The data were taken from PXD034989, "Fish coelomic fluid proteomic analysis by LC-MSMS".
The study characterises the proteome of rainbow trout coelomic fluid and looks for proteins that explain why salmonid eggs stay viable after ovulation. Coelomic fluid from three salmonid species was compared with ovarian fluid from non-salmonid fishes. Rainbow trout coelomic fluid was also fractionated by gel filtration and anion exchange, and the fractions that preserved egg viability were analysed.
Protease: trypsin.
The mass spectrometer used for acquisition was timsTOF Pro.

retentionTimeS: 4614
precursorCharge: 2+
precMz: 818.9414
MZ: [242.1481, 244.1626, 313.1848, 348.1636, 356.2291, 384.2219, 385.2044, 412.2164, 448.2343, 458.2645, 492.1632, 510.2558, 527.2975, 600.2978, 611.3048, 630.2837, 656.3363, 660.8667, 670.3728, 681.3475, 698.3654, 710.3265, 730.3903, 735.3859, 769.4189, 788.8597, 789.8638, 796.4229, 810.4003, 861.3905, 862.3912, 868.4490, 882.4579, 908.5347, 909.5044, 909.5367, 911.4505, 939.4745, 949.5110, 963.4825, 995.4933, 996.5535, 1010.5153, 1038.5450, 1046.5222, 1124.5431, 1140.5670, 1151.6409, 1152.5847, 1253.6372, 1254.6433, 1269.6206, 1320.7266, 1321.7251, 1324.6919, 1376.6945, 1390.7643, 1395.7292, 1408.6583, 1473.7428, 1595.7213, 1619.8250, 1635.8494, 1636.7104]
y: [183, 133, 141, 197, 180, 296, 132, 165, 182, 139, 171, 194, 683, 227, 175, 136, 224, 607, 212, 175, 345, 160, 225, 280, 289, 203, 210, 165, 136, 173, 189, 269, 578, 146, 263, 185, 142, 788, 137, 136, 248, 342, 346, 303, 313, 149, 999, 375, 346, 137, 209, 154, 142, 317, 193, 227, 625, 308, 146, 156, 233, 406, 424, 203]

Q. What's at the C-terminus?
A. K (lysine).

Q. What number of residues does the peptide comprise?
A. 15 amino acid residues.

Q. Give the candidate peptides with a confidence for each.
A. GIAAAIEQNLEPWPK
Conf.: very high, 99%

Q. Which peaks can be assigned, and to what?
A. 242.1481 [b3], 244.1626 [y2], 313.1848 [b4], 356.2291 [a5], 384.2219 [b5], 385.2044 [int. AAIE], 527.2975 [y4], 656.3363 [y5], 698.3654 [y12^2], 769.4189 [y6], 868.4490 [b9], 1140.5670 [y9], 1253.6372 [y10], 1254.6433 [y10 13C], 1324.6919 [y11], 1376.6945 [b13-NH3], 1395.7292 [y12], 1473.7428 [b14-NH3]